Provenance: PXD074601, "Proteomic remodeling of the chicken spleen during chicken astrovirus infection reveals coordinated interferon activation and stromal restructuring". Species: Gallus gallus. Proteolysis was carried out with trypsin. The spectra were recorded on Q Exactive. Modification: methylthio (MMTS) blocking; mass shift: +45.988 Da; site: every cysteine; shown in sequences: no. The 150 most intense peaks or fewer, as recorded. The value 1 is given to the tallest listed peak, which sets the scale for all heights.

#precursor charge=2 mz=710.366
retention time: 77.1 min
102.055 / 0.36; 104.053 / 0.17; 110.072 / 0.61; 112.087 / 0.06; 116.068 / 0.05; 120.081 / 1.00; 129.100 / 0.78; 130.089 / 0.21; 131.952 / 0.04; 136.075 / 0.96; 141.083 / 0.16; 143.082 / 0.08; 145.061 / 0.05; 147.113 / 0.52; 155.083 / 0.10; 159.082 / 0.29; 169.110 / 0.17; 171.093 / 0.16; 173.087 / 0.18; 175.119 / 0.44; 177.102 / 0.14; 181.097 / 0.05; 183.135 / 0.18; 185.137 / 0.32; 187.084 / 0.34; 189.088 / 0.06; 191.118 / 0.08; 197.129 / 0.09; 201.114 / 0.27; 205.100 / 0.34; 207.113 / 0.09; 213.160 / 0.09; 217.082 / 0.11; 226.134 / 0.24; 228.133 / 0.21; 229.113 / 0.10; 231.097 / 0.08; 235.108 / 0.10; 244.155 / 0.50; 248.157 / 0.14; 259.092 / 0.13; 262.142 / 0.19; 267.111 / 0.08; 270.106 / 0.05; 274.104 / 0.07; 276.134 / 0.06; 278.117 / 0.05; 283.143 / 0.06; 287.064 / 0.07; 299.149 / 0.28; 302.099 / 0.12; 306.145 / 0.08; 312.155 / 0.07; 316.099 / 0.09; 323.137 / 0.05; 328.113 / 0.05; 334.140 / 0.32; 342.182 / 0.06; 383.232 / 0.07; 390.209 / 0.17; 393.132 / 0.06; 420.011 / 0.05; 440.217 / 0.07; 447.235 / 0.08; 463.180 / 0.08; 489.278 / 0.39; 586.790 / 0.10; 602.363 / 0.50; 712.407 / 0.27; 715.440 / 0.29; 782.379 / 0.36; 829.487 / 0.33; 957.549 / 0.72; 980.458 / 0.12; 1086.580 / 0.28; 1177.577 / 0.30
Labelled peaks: imm(F) (120.08), y9+ (957.55), y5+ (602.36), y1+ (175.12), y4+ (489.28), imm(E) (102.06), b2-H2O+ (187.08), b2+ (205.10), y7+ (829.49), b3+ (334.14), y6+ (715.44), y10+ (1086.58), y3+ (390.21), a2+ (177.10), b4+ (463.18), a3+ (306.15), imm(R-NH3) (112.09)
ID: FGEEGANLIVQSR (prob. 99%)
Mods: none
Theoretical neutral mass: 1418.7154 Da
Share of listed intensity explained: 36%
Backbone bonds with an ion: 9 of 12
Protein's organism: Gallus gallus
Observed mass: 1418.717 Da
Termini: one end was not made by the enzyme